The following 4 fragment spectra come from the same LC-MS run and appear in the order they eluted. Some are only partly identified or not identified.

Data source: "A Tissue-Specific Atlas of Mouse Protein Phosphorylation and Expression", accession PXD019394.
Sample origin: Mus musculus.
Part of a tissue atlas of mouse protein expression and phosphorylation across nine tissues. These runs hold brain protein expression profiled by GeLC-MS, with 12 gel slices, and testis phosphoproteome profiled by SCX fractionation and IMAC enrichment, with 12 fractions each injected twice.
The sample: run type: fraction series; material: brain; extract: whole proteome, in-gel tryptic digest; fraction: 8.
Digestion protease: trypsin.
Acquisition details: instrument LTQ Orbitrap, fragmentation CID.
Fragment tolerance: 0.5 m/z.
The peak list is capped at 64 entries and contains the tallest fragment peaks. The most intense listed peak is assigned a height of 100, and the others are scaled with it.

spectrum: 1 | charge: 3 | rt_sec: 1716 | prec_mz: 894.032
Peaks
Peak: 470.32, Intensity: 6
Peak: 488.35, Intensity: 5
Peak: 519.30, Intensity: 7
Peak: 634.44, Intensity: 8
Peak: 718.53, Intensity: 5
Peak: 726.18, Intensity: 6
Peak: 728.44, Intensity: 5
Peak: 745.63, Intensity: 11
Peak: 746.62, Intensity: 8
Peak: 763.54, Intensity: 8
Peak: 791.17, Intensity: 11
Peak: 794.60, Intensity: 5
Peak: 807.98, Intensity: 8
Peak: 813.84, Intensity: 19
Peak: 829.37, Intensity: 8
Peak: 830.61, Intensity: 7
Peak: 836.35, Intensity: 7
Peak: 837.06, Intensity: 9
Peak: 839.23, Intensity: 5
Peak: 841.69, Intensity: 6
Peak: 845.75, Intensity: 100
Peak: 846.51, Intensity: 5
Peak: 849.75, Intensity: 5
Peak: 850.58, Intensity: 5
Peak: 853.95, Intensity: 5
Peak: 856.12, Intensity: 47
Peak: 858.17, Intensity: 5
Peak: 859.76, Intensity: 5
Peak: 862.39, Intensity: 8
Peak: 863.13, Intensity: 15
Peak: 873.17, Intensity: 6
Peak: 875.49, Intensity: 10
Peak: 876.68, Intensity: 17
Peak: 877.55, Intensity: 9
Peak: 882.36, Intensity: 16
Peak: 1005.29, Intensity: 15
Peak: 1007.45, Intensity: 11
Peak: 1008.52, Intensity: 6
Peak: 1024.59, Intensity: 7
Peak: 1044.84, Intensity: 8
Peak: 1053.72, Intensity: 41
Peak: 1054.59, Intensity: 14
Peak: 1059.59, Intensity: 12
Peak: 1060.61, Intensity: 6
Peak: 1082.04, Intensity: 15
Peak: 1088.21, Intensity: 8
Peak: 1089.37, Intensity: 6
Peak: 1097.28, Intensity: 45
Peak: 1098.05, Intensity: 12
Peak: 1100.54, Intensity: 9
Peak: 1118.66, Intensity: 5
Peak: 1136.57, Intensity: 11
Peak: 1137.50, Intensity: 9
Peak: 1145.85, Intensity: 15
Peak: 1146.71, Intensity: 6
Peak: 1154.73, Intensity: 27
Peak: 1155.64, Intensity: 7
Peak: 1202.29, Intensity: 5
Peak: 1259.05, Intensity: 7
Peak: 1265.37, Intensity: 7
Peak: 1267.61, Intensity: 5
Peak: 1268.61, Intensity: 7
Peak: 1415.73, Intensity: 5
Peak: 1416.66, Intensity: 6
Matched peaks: 470.32 b_5-H2O; 488.35 b_5; 519.30 y_4; 634.44 y_5; 763.54 y_6; 791.17 y_13(2+); 807.98 y_21(3+); 845.75 b_23(3+); 856.12 y_23(3+); 875.49 y_7-NH3; 1005.29 y_17(2+); 1007.45 y_8; 1008.52 y_8 isotope; 1053.72 y_18(2+); 1097.28 y_19(2+); 1100.54 b_11; 1136.57 y_9; 1137.50 y_9 isotope; 1145.85 b_21(2+) or y_20-H2O(2+); 1154.73 y_20(2+); 1267.61 b_23(2+); 1415.73 b_14
What it could be:
#1 N(+0.98)GSLDSPGKQDAEDEEDEEDEKDK	60%
#2 NGSLDSPGKQ(+0.98)DAEDEEDEEDEKDK	15%

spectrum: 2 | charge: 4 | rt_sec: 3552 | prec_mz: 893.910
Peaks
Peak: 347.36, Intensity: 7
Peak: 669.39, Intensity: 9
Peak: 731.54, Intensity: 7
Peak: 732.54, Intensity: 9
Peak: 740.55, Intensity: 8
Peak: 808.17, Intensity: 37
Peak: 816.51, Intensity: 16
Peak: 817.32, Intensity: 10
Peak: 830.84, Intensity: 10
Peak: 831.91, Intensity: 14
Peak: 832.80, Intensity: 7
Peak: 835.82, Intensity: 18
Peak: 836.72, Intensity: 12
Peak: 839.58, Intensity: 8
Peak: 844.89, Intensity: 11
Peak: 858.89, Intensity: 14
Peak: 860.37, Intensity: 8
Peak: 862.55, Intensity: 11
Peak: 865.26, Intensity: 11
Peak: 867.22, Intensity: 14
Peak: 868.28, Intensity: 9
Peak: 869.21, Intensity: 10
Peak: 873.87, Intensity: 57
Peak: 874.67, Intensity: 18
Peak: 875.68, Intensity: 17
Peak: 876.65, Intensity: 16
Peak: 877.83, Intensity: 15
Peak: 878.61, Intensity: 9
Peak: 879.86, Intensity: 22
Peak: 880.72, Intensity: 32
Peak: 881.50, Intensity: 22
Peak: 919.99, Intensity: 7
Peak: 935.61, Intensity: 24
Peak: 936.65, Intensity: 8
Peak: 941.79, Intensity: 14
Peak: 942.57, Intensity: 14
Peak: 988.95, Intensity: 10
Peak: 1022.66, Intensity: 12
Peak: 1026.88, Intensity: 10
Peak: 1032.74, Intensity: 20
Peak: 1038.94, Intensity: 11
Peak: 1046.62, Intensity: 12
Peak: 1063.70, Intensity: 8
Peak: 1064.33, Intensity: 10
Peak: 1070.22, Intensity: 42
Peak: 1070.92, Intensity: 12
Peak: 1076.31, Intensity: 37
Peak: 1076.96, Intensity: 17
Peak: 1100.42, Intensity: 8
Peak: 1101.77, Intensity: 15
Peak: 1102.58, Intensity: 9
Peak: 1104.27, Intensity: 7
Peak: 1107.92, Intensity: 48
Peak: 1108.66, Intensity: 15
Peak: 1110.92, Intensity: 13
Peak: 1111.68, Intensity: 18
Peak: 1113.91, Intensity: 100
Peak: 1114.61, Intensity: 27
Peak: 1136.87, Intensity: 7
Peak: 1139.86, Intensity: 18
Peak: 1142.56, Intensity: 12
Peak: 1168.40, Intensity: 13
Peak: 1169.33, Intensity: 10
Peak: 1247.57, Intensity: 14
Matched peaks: 347.36 y_3; 669.39 b_10(2+); 731.54 y_7; 844.89 y_18(2+); 860.37 y_8-H2O; 935.61 y_9; 936.65 y_9 isotope; 1022.66 y_10; 1076.31 b_30(3+); 1111.68 b_18(2+); 1113.91 b_31(3+); 1139.86 b_19(2+); 1168.40 b_20(2+); 1247.57 b_22(2+)
What it could be:
#1 KEC(+57.02)ENC(+57.02)DC(+57.02)LQGFQ(+0.98)LTHSLGGGTGSGM(+15.99)GTLLISK	35%
#2 KEC(+57.02)EN(+0.98)C(+57.02)DC(+57.02)LQGFQLTHSLGGGTGSGM(+15.99)GTLLISK	30%
#3 KEC(+57.02)ENC(+57.02)DC(+57.02)LQ(+0.98)GFQLTHSLGGGTGSGM(+15.99)GTLLISK	25%
#4 KEC(+57.02)ENC(+57.02)DC(+57.02)LQGFQLTHSLGGGTGSGM(+15.99)GTLLISK as its M+1 isotope	5%

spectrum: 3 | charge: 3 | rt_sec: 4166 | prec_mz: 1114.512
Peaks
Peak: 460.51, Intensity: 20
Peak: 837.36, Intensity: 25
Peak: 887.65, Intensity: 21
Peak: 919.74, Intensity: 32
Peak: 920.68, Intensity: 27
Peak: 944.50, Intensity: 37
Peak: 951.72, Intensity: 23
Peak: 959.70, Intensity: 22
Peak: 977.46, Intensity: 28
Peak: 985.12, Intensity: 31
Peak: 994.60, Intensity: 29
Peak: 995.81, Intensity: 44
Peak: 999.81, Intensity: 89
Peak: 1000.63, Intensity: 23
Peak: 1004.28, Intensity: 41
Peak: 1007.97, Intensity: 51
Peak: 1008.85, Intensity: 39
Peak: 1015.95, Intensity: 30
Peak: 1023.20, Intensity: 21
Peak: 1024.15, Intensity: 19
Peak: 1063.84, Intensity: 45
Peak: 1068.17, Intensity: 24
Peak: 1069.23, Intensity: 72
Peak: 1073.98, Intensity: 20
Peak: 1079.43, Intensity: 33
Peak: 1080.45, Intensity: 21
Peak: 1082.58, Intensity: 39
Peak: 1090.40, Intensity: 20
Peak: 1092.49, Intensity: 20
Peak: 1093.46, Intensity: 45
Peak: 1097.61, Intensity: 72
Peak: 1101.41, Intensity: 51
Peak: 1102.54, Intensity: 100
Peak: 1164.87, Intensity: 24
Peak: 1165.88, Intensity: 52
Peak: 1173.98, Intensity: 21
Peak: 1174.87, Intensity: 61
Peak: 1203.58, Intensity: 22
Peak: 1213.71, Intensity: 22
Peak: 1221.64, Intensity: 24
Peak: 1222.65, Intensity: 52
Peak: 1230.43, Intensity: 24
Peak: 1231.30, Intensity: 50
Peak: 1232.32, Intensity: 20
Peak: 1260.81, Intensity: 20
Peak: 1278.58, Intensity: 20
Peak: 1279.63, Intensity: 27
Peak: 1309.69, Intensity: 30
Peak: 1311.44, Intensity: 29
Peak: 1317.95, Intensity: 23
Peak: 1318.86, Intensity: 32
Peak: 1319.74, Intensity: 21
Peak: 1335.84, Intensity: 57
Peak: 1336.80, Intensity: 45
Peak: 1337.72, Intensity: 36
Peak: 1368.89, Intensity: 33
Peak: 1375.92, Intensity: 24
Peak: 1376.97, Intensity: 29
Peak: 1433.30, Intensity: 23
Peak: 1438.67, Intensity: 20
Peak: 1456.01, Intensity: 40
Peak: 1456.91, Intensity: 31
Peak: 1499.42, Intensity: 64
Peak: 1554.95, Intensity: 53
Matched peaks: 460.51 y_4; 837.36 y_18(2+); 887.65 y_19(2+); 919.74 y_9; 944.50 y_20(2+); 1004.28 b_17(2+); 1063.84 y_11; 1164.87 y_12; 1317.95 y_26(2+) or y_15-H2O; 1335.84 y_15; 1336.80 y_15 isotope; 1554.95 b_30(2+)
What it could be:
#1 ESESC(+57.02)DC(+71.04)LQGFQLTHSLGGGTGSGMGTLLISK	35%

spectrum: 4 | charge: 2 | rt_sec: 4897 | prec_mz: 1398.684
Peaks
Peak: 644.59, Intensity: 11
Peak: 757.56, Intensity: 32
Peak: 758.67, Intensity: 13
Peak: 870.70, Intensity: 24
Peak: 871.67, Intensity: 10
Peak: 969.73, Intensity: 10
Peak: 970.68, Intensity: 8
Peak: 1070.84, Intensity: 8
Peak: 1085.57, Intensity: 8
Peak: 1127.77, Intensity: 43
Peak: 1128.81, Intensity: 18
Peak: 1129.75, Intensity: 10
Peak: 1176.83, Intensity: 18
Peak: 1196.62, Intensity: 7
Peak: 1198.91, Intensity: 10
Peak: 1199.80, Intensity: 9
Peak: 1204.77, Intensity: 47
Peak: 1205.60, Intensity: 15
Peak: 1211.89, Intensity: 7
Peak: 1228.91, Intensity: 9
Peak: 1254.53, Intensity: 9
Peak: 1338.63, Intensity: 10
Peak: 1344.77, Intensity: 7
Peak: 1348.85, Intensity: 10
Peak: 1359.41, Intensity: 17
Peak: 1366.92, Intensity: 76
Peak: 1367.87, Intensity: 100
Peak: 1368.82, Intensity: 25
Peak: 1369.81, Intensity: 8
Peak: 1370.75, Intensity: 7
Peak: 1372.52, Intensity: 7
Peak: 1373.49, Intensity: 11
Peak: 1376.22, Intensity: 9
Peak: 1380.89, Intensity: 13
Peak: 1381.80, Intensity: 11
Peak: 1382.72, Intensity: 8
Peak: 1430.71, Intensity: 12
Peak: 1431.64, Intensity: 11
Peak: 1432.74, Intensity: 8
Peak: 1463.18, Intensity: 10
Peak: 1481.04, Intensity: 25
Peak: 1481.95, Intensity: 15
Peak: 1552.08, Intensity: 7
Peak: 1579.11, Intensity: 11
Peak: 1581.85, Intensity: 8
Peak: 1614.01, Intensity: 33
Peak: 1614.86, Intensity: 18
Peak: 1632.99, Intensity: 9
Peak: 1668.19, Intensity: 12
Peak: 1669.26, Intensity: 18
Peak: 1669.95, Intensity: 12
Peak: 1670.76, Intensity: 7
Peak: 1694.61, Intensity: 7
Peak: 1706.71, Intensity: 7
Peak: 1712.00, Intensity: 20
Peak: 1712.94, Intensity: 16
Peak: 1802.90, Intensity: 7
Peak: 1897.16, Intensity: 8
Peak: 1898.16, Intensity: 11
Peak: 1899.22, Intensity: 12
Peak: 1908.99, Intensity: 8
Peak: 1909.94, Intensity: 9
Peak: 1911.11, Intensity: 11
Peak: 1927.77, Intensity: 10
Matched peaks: 644.59 y_5; 757.56 y_6; 758.67 y_6 isotope; 870.70 y_7; 871.67 y_7 isotope; 969.73 y_8; 970.68 y_8 isotope; 1070.84 y_9; 1085.57 b_10; 1127.77 y_10; 1128.81 y_10 isotope; 1198.91 y_11; 1199.80 y_11 isotope; 1204.77 y_23(2+); 1254.53 y_24(2+); 1366.92 y_13; 1430.71 b_13; 1431.64 b_13 isotope; 1481.04 y_14; 1481.95 y_14 isotope; 1552.08 y_15; 1581.85 b_15-NH3; 1669.95 b_16; 1670.76 b_16 isotope; 1712.00 y_16; 1712.94 y_16 isotope; 1897.16 y_18; 1898.16 y_18 isotope; 1908.99 b_19-H2O
What it could be:
#1 D(+14.02)C(+57.02)VGPEVENAC(+57.02)ANPAAGTVILLENLR	55%
#2 DC(+57.02)VGPEVE(+14.02)NAC(+57.02)ANPAAGTVILLENLR	15%
#3 DC(+57.02)VGPE(+14.02)VENAC(+57.02)ANPAAGTVILLENLR	15%